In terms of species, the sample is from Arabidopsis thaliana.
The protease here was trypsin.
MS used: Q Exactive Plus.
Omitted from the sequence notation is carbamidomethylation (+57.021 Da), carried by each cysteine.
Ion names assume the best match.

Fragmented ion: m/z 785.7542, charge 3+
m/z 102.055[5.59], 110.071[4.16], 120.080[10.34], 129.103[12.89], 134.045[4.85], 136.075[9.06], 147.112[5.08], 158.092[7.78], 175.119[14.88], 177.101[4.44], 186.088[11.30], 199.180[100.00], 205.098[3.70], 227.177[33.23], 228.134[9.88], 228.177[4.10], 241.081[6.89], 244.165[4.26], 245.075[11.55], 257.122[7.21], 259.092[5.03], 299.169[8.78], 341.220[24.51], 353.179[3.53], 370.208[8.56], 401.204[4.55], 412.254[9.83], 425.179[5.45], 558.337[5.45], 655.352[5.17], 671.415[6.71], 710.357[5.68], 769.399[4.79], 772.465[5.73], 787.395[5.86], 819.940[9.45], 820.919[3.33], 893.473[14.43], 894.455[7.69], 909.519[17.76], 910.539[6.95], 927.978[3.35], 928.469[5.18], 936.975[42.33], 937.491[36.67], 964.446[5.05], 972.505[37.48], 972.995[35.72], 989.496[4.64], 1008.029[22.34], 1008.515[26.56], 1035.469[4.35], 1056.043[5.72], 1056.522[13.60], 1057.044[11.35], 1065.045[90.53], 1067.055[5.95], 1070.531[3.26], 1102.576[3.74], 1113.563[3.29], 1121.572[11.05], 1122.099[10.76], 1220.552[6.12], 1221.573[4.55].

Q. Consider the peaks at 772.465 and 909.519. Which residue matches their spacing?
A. The residue matching the gap of 137.054 is histidine (H), residue mass 137.059.

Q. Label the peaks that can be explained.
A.
175.119,y1 +R
558.337,y5
671.415,y6 +I
772.465,y7 +T
909.519,y8 +H
655.352,y11++ +RED
769.399,y13++ +VE
819.940,y14++ +T
893.473,y15++ +F
936.975,y16++ +S
972.505,y17++ +A
1008.029,y18++ +A
1065.045,y19++ +N
1121.572,y20++ +I
227.177,b2 +II
341.220,b3 +N
412.254,b4 +A
927.978,b17++
158.092,y1-NH3
928.469,y16-NH3++
1056.043,y19-H2O++
1056.522,y19-NH3++
199.180,a2
186.088,int(NA)
228.134,int(IN)
245.075,int(ED)
370.208,int(INAA)
102.055,immonium E
110.071,immonium H
120.080,immonium F
228.177,b2 M+1

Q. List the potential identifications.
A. IINAASFTVEREDHTIGNIVR [firm, 99%]

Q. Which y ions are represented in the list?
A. y1, y5, y6, y7, y8, y11, y13, y14, y15, y16, y17, y18, y19 and y20.

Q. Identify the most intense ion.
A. The ion a2 accounts for m/z 199.180: the first 2 residues (II), charge 1+, minus CO.

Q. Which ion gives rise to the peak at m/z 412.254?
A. m/z: 412.254 | Ion: b4 | Description: the first 4 residues (IINA), charge 1+

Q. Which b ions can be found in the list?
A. b2, b3, b4 and b17.